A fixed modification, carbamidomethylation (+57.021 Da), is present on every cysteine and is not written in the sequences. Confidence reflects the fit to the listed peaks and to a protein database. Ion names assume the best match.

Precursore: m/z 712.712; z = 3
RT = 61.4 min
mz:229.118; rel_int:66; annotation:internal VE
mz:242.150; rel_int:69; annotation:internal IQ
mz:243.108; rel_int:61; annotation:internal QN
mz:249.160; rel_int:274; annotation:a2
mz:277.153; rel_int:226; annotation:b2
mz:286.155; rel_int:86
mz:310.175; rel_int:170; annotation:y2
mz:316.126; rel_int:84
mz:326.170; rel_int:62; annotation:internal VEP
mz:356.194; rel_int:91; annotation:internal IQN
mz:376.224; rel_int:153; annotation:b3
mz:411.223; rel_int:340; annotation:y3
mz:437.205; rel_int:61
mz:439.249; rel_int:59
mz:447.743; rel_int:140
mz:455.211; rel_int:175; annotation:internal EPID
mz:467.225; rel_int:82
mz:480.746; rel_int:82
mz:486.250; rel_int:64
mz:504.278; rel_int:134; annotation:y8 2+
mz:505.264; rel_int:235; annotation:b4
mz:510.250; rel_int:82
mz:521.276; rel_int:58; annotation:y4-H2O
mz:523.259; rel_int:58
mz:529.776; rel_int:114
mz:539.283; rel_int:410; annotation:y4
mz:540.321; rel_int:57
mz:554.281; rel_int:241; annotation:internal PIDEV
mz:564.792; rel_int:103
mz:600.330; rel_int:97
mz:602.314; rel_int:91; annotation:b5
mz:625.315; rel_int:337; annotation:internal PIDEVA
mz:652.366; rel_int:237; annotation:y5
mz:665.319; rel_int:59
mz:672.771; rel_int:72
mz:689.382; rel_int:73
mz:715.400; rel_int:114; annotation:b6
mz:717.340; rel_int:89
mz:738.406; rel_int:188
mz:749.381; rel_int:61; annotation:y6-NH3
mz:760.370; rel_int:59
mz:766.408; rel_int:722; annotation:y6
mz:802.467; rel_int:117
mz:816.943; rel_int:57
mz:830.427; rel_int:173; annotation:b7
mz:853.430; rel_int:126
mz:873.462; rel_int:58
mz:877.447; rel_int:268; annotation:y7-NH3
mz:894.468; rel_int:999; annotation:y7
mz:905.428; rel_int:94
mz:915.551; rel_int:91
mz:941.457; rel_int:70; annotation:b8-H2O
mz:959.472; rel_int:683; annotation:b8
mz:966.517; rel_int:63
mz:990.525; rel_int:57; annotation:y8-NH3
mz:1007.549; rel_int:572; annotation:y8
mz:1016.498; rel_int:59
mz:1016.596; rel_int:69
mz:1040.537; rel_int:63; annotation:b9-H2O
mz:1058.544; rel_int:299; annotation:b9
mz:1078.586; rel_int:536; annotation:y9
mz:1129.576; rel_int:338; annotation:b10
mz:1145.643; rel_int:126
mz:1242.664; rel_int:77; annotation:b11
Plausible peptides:
* YLVEPIDEVAIQNLQTYK - 99%
PTMs: none
Molecular formula: C98H154N22O31
Intensity explained: 77%
Cleavages seen: 15 of 17
Observed mass: 2135.114 Da
Specificity: one end was not made by the enzyme
Residues the ladder does not order: Y1-L2, Y17-K18

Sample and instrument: The sample material stems from Arabidopsis thaliana. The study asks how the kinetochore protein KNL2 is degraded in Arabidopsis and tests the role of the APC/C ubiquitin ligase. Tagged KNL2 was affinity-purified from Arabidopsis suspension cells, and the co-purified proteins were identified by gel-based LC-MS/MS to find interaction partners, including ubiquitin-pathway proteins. Conditions of this sample: extract: IgG bead affinity purification, in-gel tryptic digest. Enzyme: trypsin. The peptides were measured on maXis.